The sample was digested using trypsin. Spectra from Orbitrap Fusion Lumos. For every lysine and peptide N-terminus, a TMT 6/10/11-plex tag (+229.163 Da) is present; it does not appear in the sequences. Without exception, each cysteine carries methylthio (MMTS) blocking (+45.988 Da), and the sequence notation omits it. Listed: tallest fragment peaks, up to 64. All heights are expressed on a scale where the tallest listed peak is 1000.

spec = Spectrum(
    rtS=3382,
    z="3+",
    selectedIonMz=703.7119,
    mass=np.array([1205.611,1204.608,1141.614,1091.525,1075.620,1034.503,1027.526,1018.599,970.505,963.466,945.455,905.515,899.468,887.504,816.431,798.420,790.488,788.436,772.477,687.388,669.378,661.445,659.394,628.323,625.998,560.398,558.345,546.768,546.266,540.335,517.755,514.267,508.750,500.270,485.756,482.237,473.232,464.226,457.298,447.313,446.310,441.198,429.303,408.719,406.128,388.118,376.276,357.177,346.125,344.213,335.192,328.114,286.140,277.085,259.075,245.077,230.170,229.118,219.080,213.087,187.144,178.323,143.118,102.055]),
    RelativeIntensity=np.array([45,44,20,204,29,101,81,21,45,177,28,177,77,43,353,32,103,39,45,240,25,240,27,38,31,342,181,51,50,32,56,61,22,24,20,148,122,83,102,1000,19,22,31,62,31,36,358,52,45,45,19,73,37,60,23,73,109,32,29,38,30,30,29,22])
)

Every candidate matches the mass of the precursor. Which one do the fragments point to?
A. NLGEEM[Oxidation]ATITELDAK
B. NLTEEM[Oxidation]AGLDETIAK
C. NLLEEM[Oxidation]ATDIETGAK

Answer: B
b and y ions matched: 9 for A, 17 for B and 4 for C.

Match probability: 99%
Matched peaks:
m/z 102.06: imm(E)
m/z 219.08: internal M[Oxidation]A
m/z 229.12: internal LD
m/z 230.17: intact tag
m/z 245.08: internal DE
m/z 259.08: internal EM[Oxidation]-H2O
m/z 277.09: internal EM[Oxidation]
m/z 286.14: internal GLD
m/z 328.11: internal DET-H2O
m/z 344.21: b1
m/z 346.13: internal DET
m/z 357.18: internal AGLD
m/z 376.28: y1
m/z 388.12: internal EEM[Oxidation]-H2O
m/z 406.13: internal EEM[Oxidation]
m/z 429.30: a2
m/z 447.31: y2
m/z 457.30: b2
m/z 540.34: b3-H2O
m/z 558.35: b3
m/z 560.40: y3
m/z 659.39: a4
m/z 661.45: y4
m/z 669.38: b4-H2O
m/z 687.39: b4
m/z 772.48: y5-H2O
m/z 788.44: a5
m/z 790.49: y5
m/z 798.42: b5-H2O
m/z 816.43: b5
m/z 887.50: y6-H2O
m/z 899.47: b6-CH4SO
m/z 905.52: y6
m/z 945.46: b6-H2O
m/z 963.47: b6
m/z 970.51: b7-CH4SO
m/z 1018.60: y7
m/z 1027.53: b8-CH4SO
m/z 1034.50: b7
m/z 1075.62: y8
m/z 1091.53: b8
m/z 1204.61: b9
m/z 1205.61: b9 iso1